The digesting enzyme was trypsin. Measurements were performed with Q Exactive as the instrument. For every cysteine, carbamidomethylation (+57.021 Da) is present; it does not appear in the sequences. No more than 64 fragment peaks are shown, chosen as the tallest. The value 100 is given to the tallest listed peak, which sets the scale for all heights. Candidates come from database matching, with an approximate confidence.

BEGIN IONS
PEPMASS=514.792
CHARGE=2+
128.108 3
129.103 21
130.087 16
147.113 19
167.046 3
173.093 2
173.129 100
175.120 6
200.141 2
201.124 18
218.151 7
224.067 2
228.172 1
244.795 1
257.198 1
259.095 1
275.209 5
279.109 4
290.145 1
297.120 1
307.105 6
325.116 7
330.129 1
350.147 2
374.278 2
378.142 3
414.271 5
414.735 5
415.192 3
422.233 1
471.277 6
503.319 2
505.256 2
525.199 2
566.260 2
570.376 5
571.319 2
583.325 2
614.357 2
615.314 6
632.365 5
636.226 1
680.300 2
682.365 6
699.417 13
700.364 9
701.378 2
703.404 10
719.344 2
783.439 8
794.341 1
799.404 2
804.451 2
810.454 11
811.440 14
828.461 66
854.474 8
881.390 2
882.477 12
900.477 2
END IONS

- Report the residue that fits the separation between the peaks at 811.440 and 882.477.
  Gap 71.037: alanine (A), residue mass 71.037.

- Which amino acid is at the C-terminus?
  K (lysine).

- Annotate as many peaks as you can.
  y1 +K at 147.113, y2 +A at 218.151, y4 +PV at 414.271, y5 +R at 570.376, y6 +E at 699.417, y7 +E at 828.461, y7²⁺ at 414.735, y8²⁺ +I at 471.277, b2 +SI at 201.124, b5 +EER at 615.314, b7 +PV at 811.440, b8 +A at 882.477, y1-H2O at 129.103, y1-NH3 at 130.087, y2-H2O at 200.141, y7-H2O at 810.454, a2 at 173.129, a7 at 783.439, a8 at 854.474, internal EE at 259.095

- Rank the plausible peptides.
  {"SIEERPVAK": "near certain"}

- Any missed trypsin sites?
  It has none.

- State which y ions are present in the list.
  y1, y2, y4, y5, y6, y7 and y8.

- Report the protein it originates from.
  Heme oxygenase 1, chloroplastic (HO1, O48782), residues 100 to 108; the same sequence is also encoded elsewhere (other genes: 1).

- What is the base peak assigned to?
  m/z 173.129 is due to a2, that is, the first 2 residues (SI), charge 1+, minus CO.